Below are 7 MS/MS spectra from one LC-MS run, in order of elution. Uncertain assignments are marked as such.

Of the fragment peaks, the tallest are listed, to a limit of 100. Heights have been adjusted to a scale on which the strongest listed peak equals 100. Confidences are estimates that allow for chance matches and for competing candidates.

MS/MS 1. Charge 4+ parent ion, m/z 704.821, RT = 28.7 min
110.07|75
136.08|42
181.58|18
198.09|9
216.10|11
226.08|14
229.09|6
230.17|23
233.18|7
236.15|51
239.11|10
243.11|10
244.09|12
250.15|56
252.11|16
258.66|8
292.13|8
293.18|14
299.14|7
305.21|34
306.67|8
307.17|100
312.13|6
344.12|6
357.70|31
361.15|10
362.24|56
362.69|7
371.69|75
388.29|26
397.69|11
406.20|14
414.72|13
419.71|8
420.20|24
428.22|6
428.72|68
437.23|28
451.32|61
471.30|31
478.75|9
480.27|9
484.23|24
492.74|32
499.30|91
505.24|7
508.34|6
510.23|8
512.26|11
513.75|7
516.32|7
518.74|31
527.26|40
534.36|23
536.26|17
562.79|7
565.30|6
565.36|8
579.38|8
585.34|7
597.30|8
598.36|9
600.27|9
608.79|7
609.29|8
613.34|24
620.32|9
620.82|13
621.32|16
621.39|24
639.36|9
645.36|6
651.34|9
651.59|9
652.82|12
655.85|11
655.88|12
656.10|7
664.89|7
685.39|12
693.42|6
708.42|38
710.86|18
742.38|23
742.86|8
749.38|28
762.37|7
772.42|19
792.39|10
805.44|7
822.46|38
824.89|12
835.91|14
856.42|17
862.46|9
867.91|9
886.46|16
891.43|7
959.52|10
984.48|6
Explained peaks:
307.17: b_3^2
499.30: b_2
110.07: imm. H
371.69: b_4^2
428.72: b_5^2
451.32: y_1
250.15: b_2^2
362.24: b_1
136.08: imm. Y
527.26: b_7-H2O^2
822.46: y_5-CH4SO
708.42: y_4-CH4SO
305.21: intact tag
492.74: b_6^2
471.30: a_2
621.39: y_3-CH4SO
613.34: b_3
484.23: b_6-NH3^2
420.20: b_5-NH3^2
534.36: y_2-CH4SO
742.38: b_4
772.42: y_4
536.26: b_7^2
856.42: b_5
886.46: y_5
252.11: int(HN)
226.08: int(NE-H2O)
244.09: int(NE)
685.39: y_3
216.10: int(QS)
512.26: y_6^2
243.11: int(NQ)
959.52: y_6-CH4SO
239.11: int(TH)
198.09: int(QS-H2O)
480.27: y_6-CH4SO^2
598.36: y_2
867.91: y_12-H3PO4^2
597.30: y_8-H3PO4^2
742.86: y_10-H3PO4^2
609.29: b_8-H2O^2+i
419.71: b_5-H2O^2
292.13: int(YQ)
362.69: b_4-H2O^2
585.34: a_3
562.79: y_7^2
608.79: b_8-H2O^2
984.48: b_6
Peptide: (tmtpro)-GHNENQSYYQS(ph)THNSSM(ox)K(tmtpro) (fair, 70%); or (tmtpro)-GHNENQS(ph)YYQSTHNSSM(ox)K(tmtpro) (speculative, 15%); or (tmtpro)-GHNENQSYYQST(ph)HNSSM(ox)K(tmtpro) (speculative, 10%)
Positional isomers that this scan does not fully resolve.

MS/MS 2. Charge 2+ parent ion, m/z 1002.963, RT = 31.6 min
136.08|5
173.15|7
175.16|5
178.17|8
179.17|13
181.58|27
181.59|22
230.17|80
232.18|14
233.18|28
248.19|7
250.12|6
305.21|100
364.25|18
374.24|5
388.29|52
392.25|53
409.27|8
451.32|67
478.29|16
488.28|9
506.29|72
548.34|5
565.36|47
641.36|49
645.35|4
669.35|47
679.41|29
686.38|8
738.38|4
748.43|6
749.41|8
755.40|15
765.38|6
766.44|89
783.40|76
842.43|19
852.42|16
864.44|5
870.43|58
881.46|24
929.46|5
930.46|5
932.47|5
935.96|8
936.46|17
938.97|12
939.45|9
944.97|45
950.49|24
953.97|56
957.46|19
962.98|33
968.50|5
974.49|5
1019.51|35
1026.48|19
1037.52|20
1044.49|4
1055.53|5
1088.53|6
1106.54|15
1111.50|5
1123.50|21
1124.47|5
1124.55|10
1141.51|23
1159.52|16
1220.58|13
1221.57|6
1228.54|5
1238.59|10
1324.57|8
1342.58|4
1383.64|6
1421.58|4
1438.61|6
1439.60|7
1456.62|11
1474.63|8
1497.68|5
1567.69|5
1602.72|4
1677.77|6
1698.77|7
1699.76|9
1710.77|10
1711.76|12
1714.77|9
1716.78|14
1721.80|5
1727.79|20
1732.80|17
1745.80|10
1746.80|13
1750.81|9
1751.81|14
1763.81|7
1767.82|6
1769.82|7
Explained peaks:
305.21: intact tag
766.44: y_4
783.40: b_4
506.29: b_2
451.32: y_1
870.43: b_5
953.97: prec-H3PO4^2
392.25: b_1
641.36: a_3
669.35: b_3
565.36: y_2
679.41: y_3
950.49: y_6-H3PO4
881.46: y_5
1141.51: b_8-H3PO4
1037.52: y_7-H3PO4
1026.48: b_7-H3PO4
842.43: a_5
957.46: b_6
364.25: a_1
478.29: a_2
852.42: b_5-H2O
755.40: a_4
1456.62: b_11-H3PO4
1238.59: y_9-H3PO4
1124.55: y_8-H3PO4
939.45: b_6-H2O
488.28: b_2-H2O
749.41: y_4-NH3
765.38: b_4-H2O
748.43: y_4-H2O
930.46: a_6+i
548.34: y_2-NH3
864.44: y_5-NH3
136.08: imm. Y
1228.54: b_9-H3PO4
929.46: a_6
1342.58: b_10-H3PO4
Peptide: (tmtpro)-SNYNSSS(ph)DSNNK(tmtpro) (fair, 75%); or (tmtpro)-SNYNSS(ph)SDSNNK(tmtpro) (speculative, 15%)
Positional isomers that this scan does not fully resolve.

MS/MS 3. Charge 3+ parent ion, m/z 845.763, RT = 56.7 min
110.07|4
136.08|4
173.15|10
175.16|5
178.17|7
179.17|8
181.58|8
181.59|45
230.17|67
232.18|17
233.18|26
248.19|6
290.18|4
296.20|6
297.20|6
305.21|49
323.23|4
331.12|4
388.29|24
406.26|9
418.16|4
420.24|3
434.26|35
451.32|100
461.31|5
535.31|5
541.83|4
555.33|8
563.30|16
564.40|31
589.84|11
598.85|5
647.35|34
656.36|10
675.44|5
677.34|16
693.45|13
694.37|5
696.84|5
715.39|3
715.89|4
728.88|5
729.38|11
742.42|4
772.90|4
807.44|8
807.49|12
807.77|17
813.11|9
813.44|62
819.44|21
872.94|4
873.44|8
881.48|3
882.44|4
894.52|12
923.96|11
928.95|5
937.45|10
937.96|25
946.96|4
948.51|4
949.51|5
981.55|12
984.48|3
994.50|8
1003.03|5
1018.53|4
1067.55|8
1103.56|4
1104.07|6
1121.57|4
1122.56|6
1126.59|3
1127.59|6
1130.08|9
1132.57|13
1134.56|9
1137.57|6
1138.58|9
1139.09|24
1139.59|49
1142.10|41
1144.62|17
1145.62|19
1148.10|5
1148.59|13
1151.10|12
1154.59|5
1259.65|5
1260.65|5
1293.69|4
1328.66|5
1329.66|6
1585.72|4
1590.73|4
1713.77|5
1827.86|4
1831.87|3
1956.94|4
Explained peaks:
451.32: y_1
305.21: intact tag
434.26: b_1
647.35: b_6-H3PO4^2
564.40: y_2
1145.62: y_7+i
1144.62: y_7
563.30: b_2
677.34: b_3
693.45: y_3
807.49: y_4
981.55: y_6
894.52: y_5
589.84: b_5-H3PO4^2
937.45: b_11-H3PO4^2
813.11: prec-H3PO4^3
406.26: a_1
873.44: b_10-H3PO4^2+i
555.33: b_4^2
1127.59: y_7-NH3
1329.66: y_9-H3PO4+i
535.31: a_2
1260.65: y_8+i
675.44: y_3-H2O
728.88: b_7-H3PO4^2
1328.66: y_9-H3PO4
1259.65: y_8
872.94: b_10-H3PO4^2
136.08: imm. Y
1293.69: b_6-H3PO4
331.12: int(SNE)
418.16: int(SSNE)
Peptide: (tmtpro)-EENK(tmtpro)S(ph)DYSSNEIK(tmtpro) (firm, 99%)
Molecular formula: C87[13C]21H175N20[15N]6O40P
Monoisotopic mass: 2534.2723 Da
Bond coverage: 12 of 12
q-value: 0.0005

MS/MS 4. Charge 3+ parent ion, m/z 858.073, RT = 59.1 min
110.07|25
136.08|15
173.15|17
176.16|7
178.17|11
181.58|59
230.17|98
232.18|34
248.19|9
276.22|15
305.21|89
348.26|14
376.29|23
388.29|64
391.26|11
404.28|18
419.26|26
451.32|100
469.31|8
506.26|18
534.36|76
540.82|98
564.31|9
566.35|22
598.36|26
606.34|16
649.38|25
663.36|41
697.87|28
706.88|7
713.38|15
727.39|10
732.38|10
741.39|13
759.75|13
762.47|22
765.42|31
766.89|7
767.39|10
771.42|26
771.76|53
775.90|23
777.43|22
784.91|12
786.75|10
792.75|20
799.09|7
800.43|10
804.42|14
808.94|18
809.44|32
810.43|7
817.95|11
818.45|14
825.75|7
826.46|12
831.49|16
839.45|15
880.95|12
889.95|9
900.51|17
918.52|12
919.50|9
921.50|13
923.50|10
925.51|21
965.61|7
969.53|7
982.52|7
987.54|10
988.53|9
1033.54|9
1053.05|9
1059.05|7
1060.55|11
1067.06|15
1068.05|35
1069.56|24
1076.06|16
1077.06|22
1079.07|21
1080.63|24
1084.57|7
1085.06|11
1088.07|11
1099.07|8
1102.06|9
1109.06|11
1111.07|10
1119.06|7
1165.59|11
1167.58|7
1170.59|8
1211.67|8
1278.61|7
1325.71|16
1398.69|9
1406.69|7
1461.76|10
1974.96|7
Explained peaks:
451.32: y_1
540.82: b_4^2
305.21: intact tag
534.36: y_2-CH4SO
663.36: b_6^2
809.44: y_4-NH3
697.87: b_7-H3PO4^2
419.26: b_1
598.36: y_2
649.38: y_3-CH4SO
1080.63: b_4
762.47: y_4-CH4SO
606.34: b_5^2
1325.71: b_6
713.38: y_3
741.39: b_8-H3PO4^2
826.46: y_4
391.26: a_1
1211.67: b_5
982.52: y_6-H3PO4
965.61: b_3
Peptide: (tmtpro)-NK(tmtpro)NDMNS(ph)SS(ph)LDM(ox)K(tmtpro) (good, 85%); or (tmtpro)-NK(tmtpro)NDMNS(ph)S(ph)SLDM(ox)K(tmtpro) (speculative, 10%); or (tmtpro)-NK(tmtpro)NDMNSS(ph)S(ph)LDM(ox)K(tmtpro) (speculative, 5%)
Positional isomers that this scan does not fully resolve.
Molecular formula: C81[13C]21H175N21[15N]6O40P2S2
Monoisotopic mass: 2571.1933 Da
Bond coverage: 9 of 12

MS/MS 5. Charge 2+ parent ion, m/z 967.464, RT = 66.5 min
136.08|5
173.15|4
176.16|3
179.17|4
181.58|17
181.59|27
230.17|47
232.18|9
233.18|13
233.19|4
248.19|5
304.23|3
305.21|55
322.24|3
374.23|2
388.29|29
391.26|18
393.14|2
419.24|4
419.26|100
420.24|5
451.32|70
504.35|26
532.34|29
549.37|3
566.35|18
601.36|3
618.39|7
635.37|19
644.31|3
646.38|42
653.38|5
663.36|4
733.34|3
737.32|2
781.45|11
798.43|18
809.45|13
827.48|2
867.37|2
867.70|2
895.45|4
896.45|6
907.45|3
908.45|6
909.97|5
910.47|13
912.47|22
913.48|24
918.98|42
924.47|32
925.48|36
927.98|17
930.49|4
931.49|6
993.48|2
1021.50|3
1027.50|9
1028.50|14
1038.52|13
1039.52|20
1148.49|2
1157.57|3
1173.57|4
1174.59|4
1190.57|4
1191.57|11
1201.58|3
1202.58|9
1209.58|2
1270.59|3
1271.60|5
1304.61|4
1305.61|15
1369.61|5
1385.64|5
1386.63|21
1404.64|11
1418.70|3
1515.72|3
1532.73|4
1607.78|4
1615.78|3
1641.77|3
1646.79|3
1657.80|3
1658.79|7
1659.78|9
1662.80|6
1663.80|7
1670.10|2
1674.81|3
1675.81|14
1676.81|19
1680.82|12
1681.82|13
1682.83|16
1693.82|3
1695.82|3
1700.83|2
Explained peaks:
419.26: b_1
451.32: y_1
305.21: intact tag
646.38: b_3
925.48: b_5+i
924.47: b_5
532.34: b_2
504.35: a_2
913.48: y_5-H3PO4+i
912.47: y_5-H3PO4
635.37: y_3-H3PO4
566.35: y_2
391.26: a_1
798.43: y_4-H3PO4
1038.52: b_6
809.45: b_4
781.45: a_4
1027.50: y_6-H3PO4
618.39: a_3
136.08: imm. Y
1271.60: b_8-H3PO4+i
1385.64: b_9-H3PO4
1190.57: y_7-H3PO4
1304.61: y_8-H3PO4
733.34: y_3
1201.58: b_7
1270.59: b_8-H3PO4
1021.50: b_6-NH3
907.45: b_5-NH3
393.14: int(NYD)
Peptide: (tmtpro)-NINYDNYS(ph)DK(tmtpro) (firm, 99%)
Molecular formula: C69[13C]14H127N16[15N]4O30P
Monoisotopic mass: 1932.9116 Da
Bond coverage: 9 of 9
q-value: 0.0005

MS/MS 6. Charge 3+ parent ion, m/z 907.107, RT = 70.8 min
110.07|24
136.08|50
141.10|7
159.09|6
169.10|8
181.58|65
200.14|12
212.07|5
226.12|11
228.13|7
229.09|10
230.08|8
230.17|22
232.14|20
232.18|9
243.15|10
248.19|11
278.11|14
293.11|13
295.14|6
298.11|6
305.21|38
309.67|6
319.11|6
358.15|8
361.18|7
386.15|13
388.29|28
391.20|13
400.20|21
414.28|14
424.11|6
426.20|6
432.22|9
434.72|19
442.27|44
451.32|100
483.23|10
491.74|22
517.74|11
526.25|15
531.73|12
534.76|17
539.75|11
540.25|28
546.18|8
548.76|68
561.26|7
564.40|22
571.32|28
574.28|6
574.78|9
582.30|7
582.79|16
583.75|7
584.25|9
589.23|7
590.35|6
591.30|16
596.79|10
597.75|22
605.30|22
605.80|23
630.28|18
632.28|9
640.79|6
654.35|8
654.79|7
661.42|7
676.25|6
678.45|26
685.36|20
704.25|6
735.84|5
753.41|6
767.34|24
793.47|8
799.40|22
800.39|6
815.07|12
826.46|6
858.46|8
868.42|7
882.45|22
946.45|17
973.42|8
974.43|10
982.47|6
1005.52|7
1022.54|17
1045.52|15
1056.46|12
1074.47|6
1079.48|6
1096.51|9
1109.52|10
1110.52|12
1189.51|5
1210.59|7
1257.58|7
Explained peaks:
451.32: y_1
548.76: b_7-H3PO4^2
136.08: imm. Y
442.27: b_1
305.21: intact tag
571.32: b_2
678.45: y_3
110.07: imm. H
605.80: b_8-H3PO4^2+i
597.75: b_7^2
564.40: y_2
491.74: b_6-H3PO4^2
605.30: b_8-H3PO4^2
799.40: b_4
400.20: b_4^2
685.36: b_3
434.72: b_5-H3PO4^2
1022.54: y_6
414.28: a_1
278.11: int(YN)
391.20: b_4-H2O^2
200.14: int(NI-CO)
229.09: int(NN)
1096.51: b_7-H3PO4
793.47: y_4
230.08: int(DN)
228.13: int(NI)
589.23: b_7-NH3^2
868.42: b_5-H3PO4
1005.52: y_6-NH3
661.42: y_3-NH3
982.47: b_6-H3PO4
800.39: b_11-H3PO4^2
Peptide: (tmtpro)-HENNS(ph)NNIYNIDNDNIK(tmtpro) (firm, 99%)
Molecular formula: C99[13C]14H178N29[15N]4O42P
Monoisotopic mass: 2718.2896 Da
Bond coverage: 10 of 16
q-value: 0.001

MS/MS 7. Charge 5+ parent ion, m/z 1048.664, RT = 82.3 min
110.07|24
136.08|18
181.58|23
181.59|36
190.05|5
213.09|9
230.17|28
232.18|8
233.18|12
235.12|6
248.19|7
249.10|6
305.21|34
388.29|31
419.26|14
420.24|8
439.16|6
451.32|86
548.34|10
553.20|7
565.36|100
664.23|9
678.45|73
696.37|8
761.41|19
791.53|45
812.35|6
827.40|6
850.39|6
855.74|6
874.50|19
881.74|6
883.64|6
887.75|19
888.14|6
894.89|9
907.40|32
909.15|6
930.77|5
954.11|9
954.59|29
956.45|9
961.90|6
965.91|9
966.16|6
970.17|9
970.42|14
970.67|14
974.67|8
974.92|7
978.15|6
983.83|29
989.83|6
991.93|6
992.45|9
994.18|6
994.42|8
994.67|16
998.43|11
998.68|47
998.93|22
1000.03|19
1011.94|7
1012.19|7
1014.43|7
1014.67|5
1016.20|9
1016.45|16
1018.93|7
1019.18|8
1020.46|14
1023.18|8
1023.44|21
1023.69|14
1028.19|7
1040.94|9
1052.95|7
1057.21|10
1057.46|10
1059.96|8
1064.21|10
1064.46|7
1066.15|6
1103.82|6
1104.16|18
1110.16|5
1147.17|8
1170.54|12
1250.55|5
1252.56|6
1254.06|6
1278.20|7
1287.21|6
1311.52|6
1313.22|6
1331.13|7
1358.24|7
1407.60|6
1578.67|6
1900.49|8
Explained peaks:
565.36: y_2
451.32: y_1
678.45: y_3
791.53: y_4
305.21: intact tag
907.40: b_12^2
954.59: y_5
110.07: imm. H
887.75: b_17^3
136.08: imm. Y
419.26: b_1
1170.54: b_7
548.34: y_2-NH3
956.45: b_5
696.37: b_3
1331.13: b_17^2
827.40: b_4
439.16: int(DEHG)
930.77: b_18^3
Peptide: (tmtpro)-NYNMEVDRNEEDNK(tmtpro)GEDES(ph)DT(ph)HDEHGEDNVYLLNK(tmtpro) (good, 85%); or something else (speculative, 15%)
Molecular formula: C193[13C]21H329N53[15N]6O87P2S
Monoisotopic mass: 5238.2856 Da
Bond coverage: 13 of 34
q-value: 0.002

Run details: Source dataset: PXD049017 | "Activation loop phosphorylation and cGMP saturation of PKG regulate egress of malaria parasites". Sample origin: Plasmodium falciparum 3D7. Protein cleavage by trypsin. Spectra were recorded on Orbitrap Eclipse using HCD fragmentation.